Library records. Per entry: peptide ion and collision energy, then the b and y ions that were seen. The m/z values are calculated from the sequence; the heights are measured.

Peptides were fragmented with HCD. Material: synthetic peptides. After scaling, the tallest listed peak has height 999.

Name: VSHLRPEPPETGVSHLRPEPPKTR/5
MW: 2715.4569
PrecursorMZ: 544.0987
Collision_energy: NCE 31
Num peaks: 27
175.12 139 y1
187.11 105 b2
276.17 51 y2
297.18 74 b5^2
299.69 273 y5^2
324.17 117 b3
410.23 142 b7^2
439.92 167 y11^3
458.75 145 b8^2
472.94 58 y12^3
501.31 84 y4
507.28 787 b9^2
525.63 281 y14^3
547.33 241 y9^2
571.80 100 b10^2
598.37 111 y5
601.00 112 y16^3
615.86 200 y10^2
633.35 999 y17^3
650.84 492 b12^2
659.37 705 y11^2
707.04 135 b19^3
737.42 174 y13^2
787.94 193 y14^2
819.45 131 b7
852.46 96 y15^2
900.99 149 y16^2

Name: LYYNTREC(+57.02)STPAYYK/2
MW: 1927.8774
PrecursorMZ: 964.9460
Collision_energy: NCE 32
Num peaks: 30
147.11 502 y1
277.15 297 b2
310.18 999 y2
440.22 61 b3
473.24 431 y3
495.22 52 y8^2
544.28 66 y4
554.26 62 b4
641.33 689 y5
644.78 47 b10^2
728.83 124 b12^2
742.38 63 y6
810.36 46 b13^2
811.41 97 b6
826.87 133 y13^2
829.41 50 y7
891.89 36 b14^2
908.40 93 y14^2
940.45 75 b7
989.44 53 y8
1100.48 109 b8
1118.48 48 y9
1187.52 134 b9
1288.56 779 b10
1375.63 56 y11
1456.65 624 b12
1489.67 47 y12
1619.72 454 b13
1652.74 92 y13
1782.78 92 b14

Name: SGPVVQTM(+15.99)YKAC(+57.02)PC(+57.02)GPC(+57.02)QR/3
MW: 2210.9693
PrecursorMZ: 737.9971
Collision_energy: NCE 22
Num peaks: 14
175.12 37 y1
242.11 151 b3
341.18 296 b4
440.25 393 b5
617.28 69 y5
669.81 159 b12^2
772.32 117 y12^2
822.84 538 y13^2
875.39 453 b16^2
886.87 977 y14^2
936.40 999 y15^2
985.94 220 y16^2
1019.44 81 b18^2
1105.43 85 y9

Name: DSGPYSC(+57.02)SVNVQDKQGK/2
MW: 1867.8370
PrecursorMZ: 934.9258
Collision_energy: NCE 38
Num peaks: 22
147.11 178 y1
204.13 562 y2
260.09 43 b3
332.19 632 y3
357.14 490 b4
460.29 999 y4
520.20 214 b5
575.31 915 y5
607.24 178 b6
675.33 117 y12^2
703.37 608 y6
756.86 32 y13^2
802.44 435 y7
805.39 129 y14^2
833.90 56 y15^2
854.30 41 b8
916.48 850 y8
1015.55 298 y9
1102.59 558 y10
1262.62 418 y11
1349.65 523 y12
1512.71 57 y13

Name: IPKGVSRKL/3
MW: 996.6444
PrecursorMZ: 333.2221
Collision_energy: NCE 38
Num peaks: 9
132.10 12 y1
260.20 102 y2
330.21 9 y6^2
394.26 47 y7^2
416.30 23 y3
503.33 185 y4
602.40 94 y5
659.42 999 y6
787.51 301 y7